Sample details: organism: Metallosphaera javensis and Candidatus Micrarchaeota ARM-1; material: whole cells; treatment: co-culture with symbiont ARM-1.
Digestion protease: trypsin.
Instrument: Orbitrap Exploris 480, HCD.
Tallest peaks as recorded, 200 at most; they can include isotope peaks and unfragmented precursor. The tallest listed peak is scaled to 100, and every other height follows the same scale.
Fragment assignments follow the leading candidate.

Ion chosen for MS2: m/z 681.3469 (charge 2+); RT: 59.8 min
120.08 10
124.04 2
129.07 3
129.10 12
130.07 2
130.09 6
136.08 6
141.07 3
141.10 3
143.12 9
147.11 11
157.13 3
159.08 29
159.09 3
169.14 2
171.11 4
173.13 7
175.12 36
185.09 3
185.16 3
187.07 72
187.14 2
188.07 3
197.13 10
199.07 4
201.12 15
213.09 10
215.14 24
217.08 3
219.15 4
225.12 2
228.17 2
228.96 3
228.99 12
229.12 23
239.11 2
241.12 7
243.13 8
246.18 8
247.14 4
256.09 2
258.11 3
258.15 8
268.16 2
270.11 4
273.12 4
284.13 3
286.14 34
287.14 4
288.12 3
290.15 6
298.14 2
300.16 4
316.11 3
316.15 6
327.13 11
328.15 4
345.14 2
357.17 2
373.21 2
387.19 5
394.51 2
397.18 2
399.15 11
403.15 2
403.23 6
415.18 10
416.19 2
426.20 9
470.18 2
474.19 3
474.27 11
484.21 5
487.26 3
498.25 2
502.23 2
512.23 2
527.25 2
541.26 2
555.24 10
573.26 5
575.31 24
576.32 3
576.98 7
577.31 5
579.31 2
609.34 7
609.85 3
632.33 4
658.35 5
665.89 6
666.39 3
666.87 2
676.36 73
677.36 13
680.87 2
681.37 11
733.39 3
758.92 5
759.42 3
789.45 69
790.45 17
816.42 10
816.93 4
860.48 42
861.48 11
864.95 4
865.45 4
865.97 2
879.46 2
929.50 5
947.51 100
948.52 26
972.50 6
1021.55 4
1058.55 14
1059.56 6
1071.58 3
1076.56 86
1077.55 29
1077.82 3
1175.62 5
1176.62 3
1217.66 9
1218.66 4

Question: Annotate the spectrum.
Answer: y(1)+ +R = 175.12, y(2)+ +D = 290.15, y(3)+ +I = 403.23, y(4)+ +A = 474.27, y(5)+ +T = 575.31, y(6)+ +T = 676.36, y(7)+ +I = 789.45, y(8)+ +A = 860.48, y(9)+ +S = 947.51, y(10)+ +E = 1076.56, y(11)+ +V = 1175.62, b(2)+ +DA = 187.07, b(3)+ +V = 286.14, b(4)+ +E = 415.18, b(6)+ +SA = 573.26, y(2)-NH3+ = 273.12, y(6)-H2O+ = 658.35, y(9)-H2O+ = 929.50, y(10)-H2O+ = 1058.55, y(11)-H2O++ = 579.31, b(6)-H2O+ = 555.24, a(2)+ = 159.08, a(3)+ = 258.15, a(4)+ = 387.19, int AV-CO = 143.12, int AV = 171.11, int IT-CO = 187.14, int IT-H2O = 197.13, int ES-H2O = 199.07, int VE-CO = 201.12, int IT = 215.14, int ES = 217.08, int VE = 229.12, int ESA-H2O = 270.11, int ESA = 288.12, int VES-H2O = 298.14, int AVE = 300.16, int VES = 316.15, int SAIT = 373.21, b(2)+ M+1 = 188.07, b(3)+ M+1 = 287.14, b(4)+ M+1 = 416.19, y(5)+ M+1 = 576.32, y(6)+ M+1 = 677.36, y(7)+ M+1 = 790.45, y(8)+ M+1 = 861.48, y(9)+ M+1 = 948.52, y(10)-H2O+ M+1 = 1059.56, y(10)+ M+1 = 1077.55, y(11)+ M+1 = 1176.62

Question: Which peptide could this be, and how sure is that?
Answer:
* DAVESAITTAIDR	99%